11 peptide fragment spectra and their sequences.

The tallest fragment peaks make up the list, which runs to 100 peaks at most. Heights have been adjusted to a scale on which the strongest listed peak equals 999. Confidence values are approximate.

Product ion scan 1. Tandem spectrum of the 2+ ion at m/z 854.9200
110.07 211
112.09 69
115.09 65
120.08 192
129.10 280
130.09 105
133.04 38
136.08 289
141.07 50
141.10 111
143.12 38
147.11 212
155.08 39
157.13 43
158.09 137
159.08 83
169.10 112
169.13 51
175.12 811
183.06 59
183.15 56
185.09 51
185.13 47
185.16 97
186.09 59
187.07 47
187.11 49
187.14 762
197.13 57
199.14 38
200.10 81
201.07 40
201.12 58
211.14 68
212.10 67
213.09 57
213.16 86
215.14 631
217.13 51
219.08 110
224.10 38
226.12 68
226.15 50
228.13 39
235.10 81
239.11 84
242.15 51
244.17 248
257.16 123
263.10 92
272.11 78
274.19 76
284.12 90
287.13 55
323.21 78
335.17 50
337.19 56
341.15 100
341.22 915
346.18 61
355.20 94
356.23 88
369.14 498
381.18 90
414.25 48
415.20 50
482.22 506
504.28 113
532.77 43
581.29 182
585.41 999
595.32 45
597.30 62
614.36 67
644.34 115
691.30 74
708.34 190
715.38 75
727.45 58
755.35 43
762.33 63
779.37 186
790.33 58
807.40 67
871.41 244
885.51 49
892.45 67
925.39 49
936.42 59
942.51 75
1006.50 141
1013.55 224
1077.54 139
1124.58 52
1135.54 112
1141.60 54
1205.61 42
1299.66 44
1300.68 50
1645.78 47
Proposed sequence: TLMSAQANLAGM[Oxidation]YPPK, confident, 99%
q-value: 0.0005
Fragment assignments: 129.10 y1-H2O; 130.09 y1-NH3; 136.08 immonium Y; 147.11 y1; 187.14 a2; 197.13 b2-H2O; 215.14 b2; 226.15 y2-H2O; 242.15 internal LAG; 244.17 y2; 287.13 internal SAQ; 323.21 y3-H2O; 341.22 y3; 346.18 b3; 415.20 b4-H2O; 504.28 y4; 644.34 y6-CH4SO; 691.30 y6-NH3; 708.34 y6; 715.38 y7-CH4SO; 779.37 y7; 892.45 y8; 1006.50 y9; 1077.54 y10; 1141.60 y11-CH4SO; 1205.61 y11; 1299.66 y13-CH4SO

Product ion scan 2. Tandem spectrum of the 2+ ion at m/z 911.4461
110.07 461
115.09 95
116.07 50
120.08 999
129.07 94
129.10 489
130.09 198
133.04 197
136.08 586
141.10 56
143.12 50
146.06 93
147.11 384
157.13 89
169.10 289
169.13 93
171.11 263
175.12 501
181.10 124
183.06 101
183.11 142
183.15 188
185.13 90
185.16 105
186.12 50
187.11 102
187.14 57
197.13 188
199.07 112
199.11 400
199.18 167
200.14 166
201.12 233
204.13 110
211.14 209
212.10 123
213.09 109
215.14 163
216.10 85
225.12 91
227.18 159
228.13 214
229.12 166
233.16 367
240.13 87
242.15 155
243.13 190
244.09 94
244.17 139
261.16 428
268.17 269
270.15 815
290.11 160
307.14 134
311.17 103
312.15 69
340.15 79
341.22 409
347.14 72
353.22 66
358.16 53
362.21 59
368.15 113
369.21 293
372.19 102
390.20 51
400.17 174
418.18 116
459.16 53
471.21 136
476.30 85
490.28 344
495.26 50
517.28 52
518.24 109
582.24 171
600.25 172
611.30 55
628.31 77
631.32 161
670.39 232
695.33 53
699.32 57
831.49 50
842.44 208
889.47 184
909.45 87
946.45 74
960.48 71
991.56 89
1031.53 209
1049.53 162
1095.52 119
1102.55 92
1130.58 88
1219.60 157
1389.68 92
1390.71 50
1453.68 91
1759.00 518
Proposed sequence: TPAVMQVADTLLM[Oxidation]QC[Carbamidomethyl]K, confident, 99%
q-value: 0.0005
Fragment assignments: 129.10 y1-H2O; 130.09 y1-NH3; 133.04 immonium C(cam); 147.11 y1; 171.11 a2; 181.10 b2-H2O; 199.11 b2; 242.15 a3; 268.17 internal PAV; 270.15 b3; 290.11 y2-NH3; 307.14 y2; 341.22 a4; 369.21 b4; 418.18 y3-NH3; 518.24 y4-CH4SO; 582.24 y4; 628.31 b6; 631.32 y5-CH4SO; 695.33 y5; 909.45 y7; 960.48 y8-CH4SO; 1031.53 y9-CH4SO; 1095.52 y9; 1130.58 y10-CH4SO; 1389.68 y12-CH4SO; 1453.68 y12

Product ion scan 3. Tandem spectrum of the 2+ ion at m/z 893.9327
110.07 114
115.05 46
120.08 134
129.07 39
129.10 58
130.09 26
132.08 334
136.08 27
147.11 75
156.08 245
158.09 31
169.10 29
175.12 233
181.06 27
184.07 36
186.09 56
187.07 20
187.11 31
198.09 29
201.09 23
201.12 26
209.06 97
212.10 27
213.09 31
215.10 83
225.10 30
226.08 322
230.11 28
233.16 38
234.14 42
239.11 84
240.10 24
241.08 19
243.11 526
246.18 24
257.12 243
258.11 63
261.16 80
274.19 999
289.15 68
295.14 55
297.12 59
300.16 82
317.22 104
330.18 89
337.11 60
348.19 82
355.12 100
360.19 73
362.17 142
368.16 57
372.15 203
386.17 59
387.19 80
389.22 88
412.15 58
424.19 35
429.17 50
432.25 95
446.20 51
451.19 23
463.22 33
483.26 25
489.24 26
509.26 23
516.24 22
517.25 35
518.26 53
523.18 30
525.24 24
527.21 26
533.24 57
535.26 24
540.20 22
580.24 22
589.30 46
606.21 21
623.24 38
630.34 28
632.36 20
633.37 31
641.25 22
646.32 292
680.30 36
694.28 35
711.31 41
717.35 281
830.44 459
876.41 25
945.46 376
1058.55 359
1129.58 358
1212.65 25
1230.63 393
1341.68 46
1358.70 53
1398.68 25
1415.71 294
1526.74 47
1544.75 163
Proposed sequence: NQEGQTALDLAGAEDVR, confident, 99%
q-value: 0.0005
Fragment assignments: 129.07 internal AG; 158.09 y1-NH3; 175.12 y1; 186.09 internal GQ; 187.07 internal EG; 187.11 internal DV-CO; 201.09 internal AE; 212.10 internal QT-H2O; 215.10 internal DV; 225.10 b2-H2O; 226.08 b2-NH3; 230.11 internal QT; 240.10 internal QE-H2O; 243.11 b2; 258.11 internal QE; 274.19 y2; 300.16 internal ALD; 355.12 b3-NH3; 372.15 b3; 389.22 y3; 412.15 b4-NH3; 429.17 b4; 518.26 y4; 540.20 b5-NH3; 641.25 b6-NH3; 646.32 y6; 711.31 b7-H2O; 717.35 y7; 830.44 y8; 945.46 y9; 1058.55 y10; 1129.58 y11; 1230.63 y12; 1341.68 y13-NH3; 1358.70 y13; 1398.68 y14-NH3; 1415.71 y14; 1526.74 y15-H2O; 1544.75 y15

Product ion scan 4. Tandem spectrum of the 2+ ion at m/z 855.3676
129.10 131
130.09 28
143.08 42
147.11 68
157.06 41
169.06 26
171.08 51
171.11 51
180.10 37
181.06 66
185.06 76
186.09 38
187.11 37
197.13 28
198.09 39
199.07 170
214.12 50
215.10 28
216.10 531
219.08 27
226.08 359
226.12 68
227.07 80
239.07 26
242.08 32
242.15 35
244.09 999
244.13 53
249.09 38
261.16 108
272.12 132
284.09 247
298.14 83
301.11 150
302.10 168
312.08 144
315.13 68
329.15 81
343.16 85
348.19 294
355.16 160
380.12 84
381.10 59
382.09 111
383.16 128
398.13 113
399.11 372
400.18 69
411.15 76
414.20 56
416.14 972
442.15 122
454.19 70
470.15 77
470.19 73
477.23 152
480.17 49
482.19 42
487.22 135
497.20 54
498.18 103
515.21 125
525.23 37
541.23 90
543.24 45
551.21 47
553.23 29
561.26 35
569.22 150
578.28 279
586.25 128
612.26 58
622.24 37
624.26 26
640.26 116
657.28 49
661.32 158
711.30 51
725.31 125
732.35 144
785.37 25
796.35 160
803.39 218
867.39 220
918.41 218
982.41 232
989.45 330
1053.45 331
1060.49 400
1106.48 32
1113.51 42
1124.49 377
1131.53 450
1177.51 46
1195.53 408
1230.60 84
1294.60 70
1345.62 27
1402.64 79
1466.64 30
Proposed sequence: NEGDVAAADAAM[Oxidation]TESNK, confident, 99%
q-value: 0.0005
Fragment assignments: 129.10 y1-H2O; 130.09 y1-NH3; 143.08 internal AA; 147.11 y1; 171.11 internal VA; 187.11 internal DV-CO; 214.12 internal AAA; 215.10 internal DV; 216.10 a2; 219.08 internal AM[Oxidation]; 226.08 b2-H2O; 227.07 b2-NH3; 242.15 internal VAA; 244.09 b2; 244.13 y2-NH3; 249.09 internal M[Oxidation]T; 261.16 y2; 272.12 internal GDV; 284.09 b3-NH3; 301.11 b3; 302.10 internal EGD; 329.15 internal AAAD; 343.16 internal GDVA; 348.19 y3; 398.13 b4-H2O; 399.11 b4-NH3; 416.14 b4; 477.23 y4; 497.20 b5-H2O; 498.18 b5-NH3; 515.21 b5; 561.26 y5-NH3; 569.22 b6-NH3; 578.28 y5; 586.25 b6; 640.26 b7-NH3; 657.28 b7; 661.32 y6-CH4SO; 711.30 b8-NH3; 725.31 y6; 732.35 y7-CH4SO; 796.35 y7; 803.39 y8-CH4SO; 867.39 y8; 918.41 y9-CH4SO; 982.41 y9; 989.45 y10-CH4SO; 1053.45 y10; 1060.49 y11-CH4SO; 1106.48 y11-H2O; 1124.49 y11; 1131.53 y12-CH4SO; 1177.51 y12-H2O; 1195.53 y12; 1230.60 y13-CH4SO; 1294.60 y13; 1345.62 y14-CH4SO; 1402.64 y15-CH4SO; 1466.64 y15

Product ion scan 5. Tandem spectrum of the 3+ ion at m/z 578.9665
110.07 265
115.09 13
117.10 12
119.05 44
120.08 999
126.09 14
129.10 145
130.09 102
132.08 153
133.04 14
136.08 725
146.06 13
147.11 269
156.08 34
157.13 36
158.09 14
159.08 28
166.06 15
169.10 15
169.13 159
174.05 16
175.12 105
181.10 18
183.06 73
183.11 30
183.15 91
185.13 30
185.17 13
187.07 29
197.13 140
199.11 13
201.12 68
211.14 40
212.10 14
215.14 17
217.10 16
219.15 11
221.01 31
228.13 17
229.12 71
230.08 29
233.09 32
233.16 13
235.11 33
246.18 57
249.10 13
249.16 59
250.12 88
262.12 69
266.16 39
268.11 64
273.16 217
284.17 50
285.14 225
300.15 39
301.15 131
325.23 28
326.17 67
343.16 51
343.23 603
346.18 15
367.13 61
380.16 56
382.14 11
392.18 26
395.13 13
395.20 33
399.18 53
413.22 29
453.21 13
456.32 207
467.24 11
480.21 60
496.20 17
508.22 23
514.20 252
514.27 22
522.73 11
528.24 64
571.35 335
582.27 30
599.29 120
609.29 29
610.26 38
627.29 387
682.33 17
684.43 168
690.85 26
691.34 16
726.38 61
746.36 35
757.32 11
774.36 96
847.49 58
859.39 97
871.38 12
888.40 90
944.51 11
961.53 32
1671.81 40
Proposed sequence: FHNDLFNYIDLPVK, confident, 99%
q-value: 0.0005
Fragment assignments: 110.07 immonium H; 120.08 immonium F; 129.10 y1-H2O; 130.09 y1-NH3; 136.08 immonium Y; 147.11 y1; 169.13 internal PV-CO; 183.15 internal LP-CO; 197.13 internal PV; 201.12 internal DL-CO; 211.14 internal LP; 229.12 internal DL; 230.08 internal ND; 246.18 y2; 262.12 internal FN; 285.14 b2; 325.23 y3-H2O; 326.17 internal DLP; 343.16 internal NDL; 343.23 y3; 367.13 internal HND; 392.18 internal YID; 399.18 b3; 456.32 y4; 496.20 b4-H2O; 514.20 b4; 571.35 y5; 599.29 a5; 610.26 b5-NH3; 627.29 b5; 684.43 y6; 746.36 a6; 774.36 b6; 847.49 y7; 871.38 b7-NH3; 888.40 b7; 944.51 y8-NH3; 961.53 y8

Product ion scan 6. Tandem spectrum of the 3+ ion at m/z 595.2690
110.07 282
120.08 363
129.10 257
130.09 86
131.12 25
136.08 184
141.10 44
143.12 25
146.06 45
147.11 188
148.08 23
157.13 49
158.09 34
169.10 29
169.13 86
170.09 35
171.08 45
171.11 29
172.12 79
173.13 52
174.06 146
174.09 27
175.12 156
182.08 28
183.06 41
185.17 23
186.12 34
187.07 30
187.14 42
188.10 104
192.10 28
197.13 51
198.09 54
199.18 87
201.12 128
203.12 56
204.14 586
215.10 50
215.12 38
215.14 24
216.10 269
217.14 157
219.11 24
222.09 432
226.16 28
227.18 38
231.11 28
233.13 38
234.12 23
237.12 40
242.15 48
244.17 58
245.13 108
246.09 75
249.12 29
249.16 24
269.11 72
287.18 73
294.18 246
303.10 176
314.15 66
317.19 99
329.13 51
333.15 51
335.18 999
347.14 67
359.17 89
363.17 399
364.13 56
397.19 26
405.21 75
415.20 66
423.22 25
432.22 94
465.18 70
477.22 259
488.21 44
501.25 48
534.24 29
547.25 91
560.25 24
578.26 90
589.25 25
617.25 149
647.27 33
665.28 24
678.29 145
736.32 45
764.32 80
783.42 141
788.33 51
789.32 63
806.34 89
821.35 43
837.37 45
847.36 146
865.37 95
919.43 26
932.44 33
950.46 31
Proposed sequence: RSDEEFTLQMDDAAR, confident, 99%
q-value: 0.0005
Fragment assignments: 120.08 immonium F; 158.09 y1-NH3; 175.12 y1; 317.19 y3; 359.17 b3; 432.22 y4; 488.21 b4; 547.25 y5; 617.25 b5; 678.29 y6; 736.32 a6; 764.32 b6; 788.33 y7-H2O; 789.32 y7-NH3; 806.34 y7; 837.37 a7; 847.36 b7-H2O; 865.37 b7; 919.43 y8

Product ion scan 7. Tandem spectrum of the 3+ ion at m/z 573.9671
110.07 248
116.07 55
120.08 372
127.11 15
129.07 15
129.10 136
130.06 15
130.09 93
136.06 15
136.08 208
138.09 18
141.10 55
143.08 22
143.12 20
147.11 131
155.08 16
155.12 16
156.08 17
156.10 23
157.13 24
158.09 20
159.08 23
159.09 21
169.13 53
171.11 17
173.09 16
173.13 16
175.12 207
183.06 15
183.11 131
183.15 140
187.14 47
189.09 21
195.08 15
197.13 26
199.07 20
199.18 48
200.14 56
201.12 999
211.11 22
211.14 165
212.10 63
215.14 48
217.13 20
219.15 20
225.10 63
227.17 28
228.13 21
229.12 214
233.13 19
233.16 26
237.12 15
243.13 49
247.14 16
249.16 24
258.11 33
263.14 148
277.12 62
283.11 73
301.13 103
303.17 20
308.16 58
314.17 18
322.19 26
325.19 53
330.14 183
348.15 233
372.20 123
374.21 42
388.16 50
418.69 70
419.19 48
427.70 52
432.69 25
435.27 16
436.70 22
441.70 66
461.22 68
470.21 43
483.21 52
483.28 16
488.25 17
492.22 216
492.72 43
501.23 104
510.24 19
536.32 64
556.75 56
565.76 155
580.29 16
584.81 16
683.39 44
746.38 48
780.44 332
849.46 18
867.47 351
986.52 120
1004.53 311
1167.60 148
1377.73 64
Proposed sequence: DLNPLYHSPFTIFR, confident, 99%
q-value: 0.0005
Fragment assignments: 110.07 immonium H; 120.08 immonium F; 136.08 immonium Y; 158.09 y1-NH3; 175.12 y1; 183.15 internal PL-CO; 187.14 internal TI-CO; 197.13 internal TI-H2O; 200.14 internal LN-CO; 201.12 a2; 211.11 b2-H2O; 211.14 internal PL; 212.10 internal NP; 215.14 internal TI; 225.10 internal HS; 228.13 internal LN; 229.12 b2; 301.13 internal YH; 322.19 y2; 325.19 internal LNP; 374.21 internal PLY; 388.16 internal YHS; 435.27 y3; 488.25 internal NPLY; 536.32 y4; 683.39 y5; 780.44 y6; 849.46 y7-H2O; 867.47 y7; 986.52 y8-H2O; 1004.53 y8; 1167.60 y9; 1377.73 y11

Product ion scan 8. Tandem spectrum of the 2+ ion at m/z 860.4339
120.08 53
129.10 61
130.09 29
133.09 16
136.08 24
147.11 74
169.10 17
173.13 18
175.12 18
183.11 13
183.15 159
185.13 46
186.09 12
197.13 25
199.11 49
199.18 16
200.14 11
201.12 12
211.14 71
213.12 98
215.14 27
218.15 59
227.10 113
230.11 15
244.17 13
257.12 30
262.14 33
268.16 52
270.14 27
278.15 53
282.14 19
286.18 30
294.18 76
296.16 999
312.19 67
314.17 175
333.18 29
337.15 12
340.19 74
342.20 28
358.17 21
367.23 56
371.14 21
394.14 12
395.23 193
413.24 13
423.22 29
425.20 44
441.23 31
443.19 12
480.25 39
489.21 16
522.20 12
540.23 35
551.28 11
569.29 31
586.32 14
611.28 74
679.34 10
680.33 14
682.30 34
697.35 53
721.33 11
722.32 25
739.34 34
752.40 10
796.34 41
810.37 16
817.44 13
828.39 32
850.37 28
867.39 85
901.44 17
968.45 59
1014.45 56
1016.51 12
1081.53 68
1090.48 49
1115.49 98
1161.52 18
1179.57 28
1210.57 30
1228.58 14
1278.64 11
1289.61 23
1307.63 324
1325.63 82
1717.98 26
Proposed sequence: [Gln->pyro-Glu]-QGLLPLTFANAADYDK, confident, 99%
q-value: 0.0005
Taxon: Spodoptera frugiperda
Fragment assignments: 120.08 immonium F; 129.10 y1-H2O; 130.09 y1-NH3; 136.08 immonium Y; 147.11 y1; 257.12 internal ANA; 262.14 y2; 282.14 b3; 294.18 internal PLT-H2O; 312.19 internal PLT; 367.23 a4; 395.23 b4; 425.20 y3; 540.23 y4; 682.30 y6; 796.34 y7; 867.39 y8; 1014.45 y9; 1115.49 y10; 1210.57 y11-H2O; 1228.58 y11; 1278.64 b13-NH3; 1307.63 y12-H2O; 1325.63 y12

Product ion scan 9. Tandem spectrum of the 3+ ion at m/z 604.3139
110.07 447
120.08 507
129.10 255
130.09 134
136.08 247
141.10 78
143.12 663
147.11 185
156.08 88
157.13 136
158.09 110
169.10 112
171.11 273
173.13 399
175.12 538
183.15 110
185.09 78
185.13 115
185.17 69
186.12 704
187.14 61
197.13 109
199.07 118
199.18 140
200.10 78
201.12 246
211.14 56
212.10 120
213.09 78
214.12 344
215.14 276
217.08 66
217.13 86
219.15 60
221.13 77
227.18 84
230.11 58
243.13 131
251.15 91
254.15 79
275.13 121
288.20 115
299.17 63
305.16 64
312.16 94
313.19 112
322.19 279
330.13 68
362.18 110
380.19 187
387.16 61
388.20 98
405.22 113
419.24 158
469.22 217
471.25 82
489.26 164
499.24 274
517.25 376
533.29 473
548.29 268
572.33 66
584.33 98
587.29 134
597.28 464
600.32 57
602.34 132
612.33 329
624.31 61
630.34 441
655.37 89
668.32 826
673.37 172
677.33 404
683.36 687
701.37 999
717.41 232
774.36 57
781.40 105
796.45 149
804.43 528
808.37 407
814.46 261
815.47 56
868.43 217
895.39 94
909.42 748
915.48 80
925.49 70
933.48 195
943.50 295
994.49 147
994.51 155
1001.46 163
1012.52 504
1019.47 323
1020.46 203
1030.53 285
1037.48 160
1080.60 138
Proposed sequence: EIHHLALESLAQM[Oxidation]FR, confident, 99%
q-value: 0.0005
Fragment assignments: 110.07 immonium H; 120.08 immonium F; 157.13 internal LA-CO; 158.09 y1-NH3; 173.13 internal SL-CO; 175.12 y1; 185.13 internal LA; 199.07 internal ES-H2O; 200.10 internal AQ; 201.12 internal SL; 215.14 a2; 217.08 internal ES; 243.13 b2; 251.15 internal IH; 275.13 internal HH; 305.16 y2-NH3; 313.19 internal LAQ; 322.19 y2; 362.18 b3-H2O; 380.19 b3; 405.22 y3-CH4SO; 469.22 y3; 489.26 a4; 499.24 y8++; 517.25 b4; 533.29 y4-CH4SO; 597.28 y4; 602.34 a5; 612.33 b5-H2O; 630.34 b5; 668.32 y5; 673.37 a6; 683.36 b6-H2O; 701.37 b6; 717.41 y6-CH4SO; 781.40 y6; 796.45 b7-H2O; 804.43 y7-CH4SO; 814.46 b7; 868.43 y7; 925.49 b8-H2O; 933.48 y8-CH4SO; 943.50 b8; 1012.52 b9-H2O; 1030.53 b9

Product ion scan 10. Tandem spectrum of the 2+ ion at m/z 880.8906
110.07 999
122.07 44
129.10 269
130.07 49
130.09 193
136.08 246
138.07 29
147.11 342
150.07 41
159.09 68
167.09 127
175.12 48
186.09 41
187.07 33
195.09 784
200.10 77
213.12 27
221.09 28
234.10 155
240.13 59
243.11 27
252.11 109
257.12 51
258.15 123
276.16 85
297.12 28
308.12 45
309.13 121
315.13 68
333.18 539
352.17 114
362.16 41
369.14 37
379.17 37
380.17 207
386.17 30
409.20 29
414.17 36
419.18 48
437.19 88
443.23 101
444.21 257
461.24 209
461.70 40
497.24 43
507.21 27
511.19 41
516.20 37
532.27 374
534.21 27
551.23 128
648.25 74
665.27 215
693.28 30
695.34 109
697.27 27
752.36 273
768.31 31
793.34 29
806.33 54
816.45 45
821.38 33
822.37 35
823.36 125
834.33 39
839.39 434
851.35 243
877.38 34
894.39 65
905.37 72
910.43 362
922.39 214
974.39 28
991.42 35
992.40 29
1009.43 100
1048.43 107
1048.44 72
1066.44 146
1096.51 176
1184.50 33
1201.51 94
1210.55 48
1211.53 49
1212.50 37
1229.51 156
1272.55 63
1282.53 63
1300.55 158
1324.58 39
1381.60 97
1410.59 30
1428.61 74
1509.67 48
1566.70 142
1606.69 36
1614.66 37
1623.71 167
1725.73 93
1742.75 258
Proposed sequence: HGGGAGNNWASGYAQGEK, confident, 99%
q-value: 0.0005
Fragment assignments: 110.07 immonium H; 129.10 y1-H2O; 130.09 y1-NH3; 136.08 immonium Y; 147.11 y1; 159.09 immonium W; 167.09 a2; 186.09 internal QG; 187.07 internal GE; 195.09 b2; 200.10 internal AQ; 221.09 internal GY; 234.10 b3-H2O; 243.11 internal AGN; 252.11 b3; 257.12 internal AQG; 258.15 y2-H2O; 276.16 y2; 297.12 internal QGE-H2O; 308.12 internal SGY; 309.13 b4; 315.13 internal QGE; 333.18 y3; 352.17 a5; 362.16 b5-H2O; 380.17 b5; 386.17 internal AQGE; 409.20 a6; 419.18 b6-H2O; 437.19 b6; 443.23 y4-H2O; 444.21 y4-NH3; 461.24 y4; 461.70 b10++; 532.27 y5; 534.21 b7-NH3; 551.23 b7; 648.25 b8-NH3; 665.27 b8; 695.34 y6; 752.36 y7; 821.38 y8-H2O; 822.37 y8-NH3; 823.36 a9; 834.33 b9-NH3; 839.39 y8; 851.35 b9; 894.39 a10; 905.37 b10-NH3; 910.43 y9; 922.39 b10; 991.42 b11-H2O; 992.40 b11-NH3; 1009.43 b11; 1048.44 b12-H2O; 1066.44 b12; 1096.51 y10; 1201.51 a13; 1210.55 y11; 1229.51 b13; 1272.55 a14; 1282.53 b14-H2O; 1300.55 b14; 1324.58 y12; 1381.60 y13; 1410.59 b15-H2O; 1428.61 b15; 1509.67 y15; 1566.70 y16; 1606.69 y17-NH3; 1614.66 b17; 1623.71 y17

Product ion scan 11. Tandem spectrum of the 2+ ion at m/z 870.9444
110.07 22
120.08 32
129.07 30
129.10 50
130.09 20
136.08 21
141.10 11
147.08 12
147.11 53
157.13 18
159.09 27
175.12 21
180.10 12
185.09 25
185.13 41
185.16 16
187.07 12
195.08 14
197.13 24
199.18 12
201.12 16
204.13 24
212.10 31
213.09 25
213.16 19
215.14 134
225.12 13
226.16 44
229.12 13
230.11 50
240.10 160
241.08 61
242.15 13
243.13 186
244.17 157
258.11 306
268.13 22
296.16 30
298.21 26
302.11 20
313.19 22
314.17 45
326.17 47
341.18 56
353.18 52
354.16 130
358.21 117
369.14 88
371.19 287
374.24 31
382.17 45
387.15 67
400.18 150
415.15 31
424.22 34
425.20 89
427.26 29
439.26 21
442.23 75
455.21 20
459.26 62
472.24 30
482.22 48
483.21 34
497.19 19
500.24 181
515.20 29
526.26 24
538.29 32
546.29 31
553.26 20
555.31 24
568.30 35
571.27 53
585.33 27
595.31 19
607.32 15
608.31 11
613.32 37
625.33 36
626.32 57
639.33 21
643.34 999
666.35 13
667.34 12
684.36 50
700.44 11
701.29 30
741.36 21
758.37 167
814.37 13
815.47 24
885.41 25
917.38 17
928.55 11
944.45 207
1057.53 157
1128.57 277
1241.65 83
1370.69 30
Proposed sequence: LEQEIALWDPSTNPK, confident, 99%
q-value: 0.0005
Fragment assignments: 129.10 y1-H2O; 130.09 y1-NH3; 147.11 y1; 157.13 internal IA-CO; 159.09 immonium W; 185.09 internal PS; 185.13 internal IA; 212.10 internal NP; 213.09 internal DP; 215.14 a2; 225.12 b2-H2O; 226.16 y2-H2O; 230.11 internal EQ-CO; 240.10 internal EQ-H2O; 243.13 b2; 244.17 y2; 258.11 internal EQ; 296.16 internal EIA-H2O; 298.21 internal IAL; 302.11 internal WD; 314.17 internal EIA; 341.18 y3-NH3; 353.18 b3-H2O; 354.16 b3-NH3; 358.21 y3; 369.14 internal EQE-H2O; 371.19 b3; 387.15 internal EQE; 400.18 internal PSTN; 427.26 internal EIAL; 442.23 y4-NH3; 459.26 y4; 472.24 a4; 482.22 b4-H2O; 483.21 b4-NH3; 500.24 b4; 546.29 y5; 585.33 a5; 595.31 b5-H2O; 613.32 b5; 625.33 y6-H2O; 626.32 y6-NH3; 643.34 y6; 666.35 b6-H2O; 667.34 b6-NH3; 684.36 b6; 758.37 y7; 944.45 y8; 1057.53 y9; 1128.57 y10; 1241.65 y11; 1370.69 y12

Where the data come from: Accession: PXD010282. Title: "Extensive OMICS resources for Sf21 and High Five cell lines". Species in the dataset: Spodoptera frugiperda and Trichoplusia ni. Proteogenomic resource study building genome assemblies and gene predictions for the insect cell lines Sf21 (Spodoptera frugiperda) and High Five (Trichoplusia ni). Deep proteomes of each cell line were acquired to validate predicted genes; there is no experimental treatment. Enzymatic digestion was performed using trypsin. Fragment m/z values are singly charged equivalents where a charge could be assigned, and as recorded otherwise.